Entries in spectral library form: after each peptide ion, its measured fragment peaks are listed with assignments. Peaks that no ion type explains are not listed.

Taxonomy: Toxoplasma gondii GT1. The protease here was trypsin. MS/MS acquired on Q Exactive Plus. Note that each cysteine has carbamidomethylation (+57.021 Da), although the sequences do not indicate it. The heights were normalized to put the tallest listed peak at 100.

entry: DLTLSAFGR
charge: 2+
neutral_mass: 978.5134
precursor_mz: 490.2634
peak,Ion m/z,I (%),annotation
1,74.061,8,Imm-T
2,86.097,74,Imm-L/I
3,88.040,5,a1
4,112.087,2,Imm-R-17
5,120.081,25,Imm-F
6,157.108,2,y1-18
7,158.092,7,y1-17
8,159.077,2,internal SA
9,175.119,31,y1
10,187.144,29,internal LT-28
11,191.118,3,internal AF-28
12,197.128,2,internal LT-18
13,201.123,100,a2
14,215.116,2,y2-17
15,215.139,13,internal LT
16,219.112,1,internal AF
17,229.118,41,b2
18,232.140,7,y2
19,302.170,3,a3
20,312.155,29,b3-18
21,330.165,16,b3
22,362.183,4,y3-17
23,367.202,4,y7-18^2+
24,379.207,13,y3
25,425.237,3,b4-18
26,450.244,15,y4
27,537.277,81,y5
28,632.349,1,y6-18
29,650.360,39,y6
30,751.407,44,y7
$$$$
P(correct): 99%

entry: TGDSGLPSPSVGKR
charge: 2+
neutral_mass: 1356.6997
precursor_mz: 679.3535
peak,Ion m/z,I (%),annotation
1,159.076,2,b2
2,175.119,6,y1
3,240.133,2,internal SGL-18
4,256.095,1,b3-18
5,258.145,7,internal SGL
6,274.102,7,b3
7,360.232,2,y3
8,400.145,11,b5-18
9,414.238,3,y8^2+
10,418.156,10,b5
11,503.244,7,a6
12,513.232,9,b6-18
13,531.239,10,b6
14,542.806,2,y11^2+
15,643.381,8,y6
16,730.417,5,y7
17,810.445,2,y8-17
18,827.471,100,y8
19,940.555,2,y9
20,1084.608,2,y11
$$$$
P(correct): 90%

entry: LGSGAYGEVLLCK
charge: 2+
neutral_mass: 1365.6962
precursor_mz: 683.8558
peak,Ion m/z,I (%),annotation
1,102.055,9,Imm-E
2,129.102,30,y1-18
3,130.086,6,y1-17
4,133.043,15,Imm-C(cam)
5,136.075,45,Imm-Y
6,143.117,7,a2
7,145.060,19,internal GS
8,147.112,29,y1
9,171.112,41,b2
10,184.071,8,internal GSG-18
11,202.082,6,internal GSG
12,216.098,9,internal SGA
13,229.118,5,internal EV
14,258.144,15,b3
15,273.118,37,internal GSGA
16,286.138,7,internal GEV
17,289.131,4,y2-18
18,290.114,5,y2-17
19,297.156,9,b4-18
20,307.143,70,y2
21,350.133,5,internal YGE
22,358.206,25,a5
23,368.191,19,b5-18
24,386.202,15,b5
25,399.222,9,internal GEVL
26,420.227,57,y3
27,449.199,6,internal YGEV
28,533.310,35,y4
29,590.281,18,y11-17^2+
30,632.381,26,y5
31,761.414,9,y6
32,818.441,100,y7
33,981.503,72,y8
34,1179.580,5,y11-17
$$$$
P(correct): 99%